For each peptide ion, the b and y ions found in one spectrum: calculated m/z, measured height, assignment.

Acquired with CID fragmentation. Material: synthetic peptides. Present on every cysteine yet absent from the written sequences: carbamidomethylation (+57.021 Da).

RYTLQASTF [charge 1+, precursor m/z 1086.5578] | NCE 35
320.172,44 = b2;
354.166,4 = y3;
421.219,126 = b3;
425.203,8 = y4;
534.303,283 = b4;
553.262,53 = y5;
662.362,424 = b5;
666.346,19 = y6;
733.399,282 = b6;
767.393,16 = y7;
820.431,362 = b7;
921.479,1000 = b8;
930.457,48 = y8

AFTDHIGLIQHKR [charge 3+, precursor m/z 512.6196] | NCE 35
175.119,37 = y1;
219.113,70 = b2;
220.640,15 = y3^2;
284.669,7 = y4^2;
286.627,5 = b5^2;
303.214,25 = y2;
320.160,24 = b3;
341.211,24 = y5^2;
343.169,8 = b6^2;
371.680,8 = b7^2;
397.753,8 = y6^2;
426.264,62 = y7^2;
428.222,35 = b8^2;
435.187,19 = b4;
440.273,276 = y3;
482.806,79 = y8^2;
484.764,46 = b9^2;
551.336,182 = y9^2;
568.331,65 = y4;
572.246,14 = b5;
608.849,179 = y10^2;
617.322,10 = b11^2;
659.373,1000 = y11^2;
681.370,107 = b12^2;
681.415,107 = y5;
685.330,20 = b6;
732.907,57 = y12^2;
742.352,8 = b7;
794.500,2 = y6;
851.521,28 = y7;
855.436,31 = b8;
964.605,4 = y8;
968.520,11 = b9;
1096.579,2 = b10

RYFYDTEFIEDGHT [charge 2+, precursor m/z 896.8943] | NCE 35
257.124,11 = y2;
314.146,48 = y3;
320.172,10 = b2;
429.173,82 = y4;
467.240,31 = b3;
474.209,3 = y8^2;
488.214,6 = b7^2;
558.215,113 = y5;
561.748,7 = b8^2;
582.246,9 = y10^2;
630.303,43 = b4;
663.778,9 = y11^2;
671.299,84 = y6;
682.812,7 = b10^2;
737.312,5 = y12^2;
740.325,6 = b11^2;
745.330,578 = b5;
818.368,117 = y7;
837.365,1000 = b13^2;
846.378,417 = b6;
947.411,30 = y8;
975.421,212 = b7;
1048.458,243 = y9;
1122.489,215 = b8;
1163.485,39 = y10;
1235.573,365 = b9;
1326.548,21 = y11;
1364.616,253 = b10;
1473.617,4 = y12;
1479.643,333 = b11;
1536.664,303 = b12;
1636.680,9 = y13;
1673.723,1 = b13

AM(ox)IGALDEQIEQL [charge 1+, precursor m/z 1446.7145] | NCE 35
460.222,9 = b5;
502.287,17 = y4;
573.307,51 = b6;
630.346,32 = y5;
688.333,75 = b7;
759.388,45 = y6;
817.376,130 = b8;
874.415,62 = y7;
945.435,341 = b9;
987.499,90 = y8;
1058.519,724 = b10;
1058.536,724 = y9;
1115.558,121 = y10;
1187.561,546 = b11;
1228.642,195 = y11;
1315.620,1000 = b12;
1375.677,10 = y12

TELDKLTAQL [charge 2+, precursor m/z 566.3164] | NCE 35
231.098,409 = b2;
260.160,94 = y2;
294.155,1 = b5^2;
331.198,130 = y3;
337.216,4 = y6^2;
344.182,95 = b3;
394.729,4 = y7^2;
401.221,28 = b7^2;
432.245,106 = y4;
436.740,49 = b8^2;
451.271,52 = y8^2;
459.209,76 = b4;
500.769,1000 = b9^2;
515.793,23 = y9^2;
545.329,71 = y5;
587.304,83 = b5;
673.424,69 = y6;
700.388,162 = b6;
788.451,230 = y7;
801.435,286 = b7;
872.472,264 = b8;
901.535,647 = y8;
1000.531,101 = b9;
1030.578,2 = y9

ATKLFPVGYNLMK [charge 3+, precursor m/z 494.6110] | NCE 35
147.113,7 = y1;
173.092,11 = b2;
196.122,1 = y3^2;
253.144,1 = y4^2;
278.153,20 = y2;
281.173,7 = b5^2;
301.187,6 = b3;
329.700,640 = b6^2;
334.675,25 = y5^2;
363.186,141 = y6^2;
379.234,526 = b7^2;
391.237,13 = y3;
407.745,96 = b8^2;
414.271,14 = b4;
461.247,228 = y8^2;
489.276,3 = b9^2;
505.280,48 = y4;
534.781,26 = y9^2;
546.298,7 = b10^2;
561.340,160 = b5;
591.323,4 = y10^2;
602.840,36 = b11^2;
655.370,106 = y11^2;
658.392,53 = b6;
668.344,177 = y5;
668.360,177 = b12^2;
705.894,29 = y12^2;
725.365,1000 = y6;
757.461,84 = b7;
814.482,14 = b8;
824.433,78 = y7;
921.486,7 = y8;
977.545,1 = b9;
1091.588,1 = b10;
1181.639,1 = y10;
1204.672,1 = b11

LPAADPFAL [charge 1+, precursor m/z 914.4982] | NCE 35
282.181,19 = b3;
350.207,14 = y3;
353.218,18 = b4;
447.260,510 = y4;
468.245,755 = b5;
562.287,122 = y5;
565.298,16 = b6;
633.324,46 = y6;
704.361,31 = y7;
712.366,361 = b7;
783.404,1000 = b8;
801.414,258 = y8

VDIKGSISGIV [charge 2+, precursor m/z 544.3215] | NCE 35
215.103,25 = b2;
231.170,12 = y2;
257.155,1 = b5^2;
288.192,8 = y3;
328.187,60 = b3;
357.213,20 = b7^2;
375.224,41 = y4;
429.240,70 = b9^2;
437.274,22 = y9^2;
456.282,66 = b4;
485.782,1000 = b10^2;
488.308,25 = y5;
513.303,12 = b5;
575.340,1 = y6;
600.335,20 = b6;
632.361,42 = y7;
713.419,76 = b7;
760.456,32 = y8;
800.451,53 = b8;
857.473,411 = b9;
873.540,53 = y9;
970.557,141 = b10;
988.567,7 = y10

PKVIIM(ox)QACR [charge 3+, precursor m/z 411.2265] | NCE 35
168.078,4 = y2^2;
175.119,100 = y1;
203.597,10 = y3^2;
226.155,119 = b2;
267.626,42 = y4^2;
276.199,104 = b5^2;
325.223,84 = b3;
335.150,538 = y2;
341.144,609 = y5^2;
349.717,165 = b6^2;
397.686,450 = y6^2;
406.187,697 = y3;
438.307,200 = b4;
449.265,77 = b8^2;
454.228,54 = y7^2;
503.762,259 = y8^2;
529.280,28 = b9^2;
534.245,1000 = y4;
551.392,343 = b5;
567.810,381 = y9^2;
681.281,213 = y5;
698.427,38 = b6;
794.365,42 = y6;
826.486,10 = b7;
897.523,3 = b8;
907.449,3 = y7

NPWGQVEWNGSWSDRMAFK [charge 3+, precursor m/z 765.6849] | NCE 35
294.181,34 = y2;
326.684,33 = y5^2;
365.218,21 = y3;
384.197,11 = y6^2;
398.182,68 = b3;
455.204,23 = b4;
496.259,7 = y4;
520.753,10 = y8^2;
564.269,19 = y9^2;
583.262,33 = b5;
592.779,22 = y10^2;
649.801,94 = y11^2;
652.360,67 = y5;
682.331,40 = b6;
742.841,207 = y12^2;
807.362,280 = y13^2;
811.373,34 = b7;
854.419,36 = y7;
856.896,279 = y14^2;
900.398,9 = b15^2;
920.925,154 = y15^2;
949.436,1000 = y16^2;
965.918,3 = b16^2;
997.453,20 = b8;
1001.437,19 = b17^2;
1040.498,18 = y8;
1042.476,274 = y17^2;
1091.002,9 = y18^2;
1111.496,21 = b9;
1127.530,7 = y9;
1168.517,17 = b10;
1184.552,13 = y10;
1255.549,10 = b11;
1298.595,5 = y11;
1441.628,1 = b12;
1613.717,1 = y13;
1643.687,2 = b14;
1840.844,2 = y15

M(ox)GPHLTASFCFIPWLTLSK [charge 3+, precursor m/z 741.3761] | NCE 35
234.145,16 = y2;
281.184,2 = y5^2;
302.117,3 = b3;
327.157,2 = b6^2;
347.229,21 = y3;
362.676,2 = b7^2;
374.224,5 = y6^2;
406.192,8 = b8^2;
422.750,249 = y7^2;
439.176,4 = b4;
448.277,67 = y4;
479.292,78 = y8^2;
479.726,78 = b9^2;
552.260,16 = b5;
559.742,121 = b10^2;
561.361,43 = y5;
633.276,320 = b11^2;
653.308,20 = b6;
689.818,797 = b12^2;
706.376,66 = y11^2;
724.345,69 = b7;
747.440,21 = y6;
749.892,2 = y12^2;
785.410,6 = y13^2;
811.377,32 = b8;
831.384,21 = b14^2;
844.493,1000 = y7;
887.926,90 = b15^2;
892.476,5 = y15^2;
957.577,121 = y8;
958.445,130 = b9;
994.992,29 = b17^2;
1009.532,7 = y17^2;
1038.043,5 = y18^2;
1038.508,29 = b18^2;
1104.645,88 = y9;
1118.476,31 = b10;
1264.676,17 = y10;
1265.544,55 = b11;
1378.628,67 = b12;
1411.744,1 = y11;
1498.776,1 = y12

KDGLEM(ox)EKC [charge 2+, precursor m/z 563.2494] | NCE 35
179.048,390 = y1;
207.621,1 = b4^2;
244.129,41 = b2;
272.142,15 = b5^2;
292.114,28 = y4^2;
301.151,7 = b3;
307.143,373 = y2;
356.636,13 = y5^2;
410.181,5 = b7^2;
413.178,7 = y6^2;
414.235,14 = b4;
436.186,21 = y3;
441.688,8 = y7^2;
474.229,29 = b8^2;
499.202,52 = y8^2;
543.277,57 = b5;
583.221,50 = y4;
690.313,1000 = b6;
712.264,30 = y5;
819.355,80 = b7;
825.348,9 = y6;
882.370,74 = y7;
947.450,156 = b8;
997.396,107 = y8

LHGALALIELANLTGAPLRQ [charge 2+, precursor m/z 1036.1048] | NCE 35
303.178,27 = y2;
308.172,10 = b3;
379.209,29 = b4;
416.262,7 = y3;
492.293,80 = b5;
513.314,965 = y4;
516.316,9 = b10^2;
563.330,174 = b6;
577.338,4 = y11^2;
584.352,239 = y5;
608.856,7 = b12^2;
641.373,662 = y6;
665.398,5 = b13^2;
676.414,355 = b7;
698.401,9 = y13^2;
715.922,5 = b14^2;
742.421,505 = y7;
744.433,31 = b15^2;
754.943,16 = y14^2;
789.498,454 = b8;
790.462,109 = y15^2;
828.478,6 = b17^2;
855.505,171 = y8;
882.523,14 = y17^2;
911.033,9 = y18^2;
918.541,439 = b9;
969.548,684 = y9;
979.563,55 = y19^2;
1040.585,90 = y10;
1102.662,628 = b11;
1153.669,304 = y11;
1216.705,167 = b12;
1282.711,619 = y12;
1329.789,520 = b13;
1395.795,390 = y13;
1430.837,439 = b14;
1487.858,142 = b15;
1508.880,235 = y14;
1558.895,1000 = b16;
1579.917,171 = y15;
1655.948,9 = b17;
1693.001,61 = y16;
1764.038,16 = y17;
1769.032,76 = b18;
1821.059,136 = y18;
1925.133,4 = b19

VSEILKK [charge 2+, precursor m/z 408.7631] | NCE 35
147.113,169 = y1;
187.108,274 = b2;
251.192,18 = y4^2;
275.208,95 = y2;
315.713,193 = y5^2;
316.150,193 = b3;
335.710,667 = b6^2;
359.229,470 = y6^2;
388.292,262 = y3;
429.234,127 = b4;
501.376,400 = y4;
542.318,175 = b5;
630.419,1000 = y5;
670.413,230 = b6;
717.451,938 = y6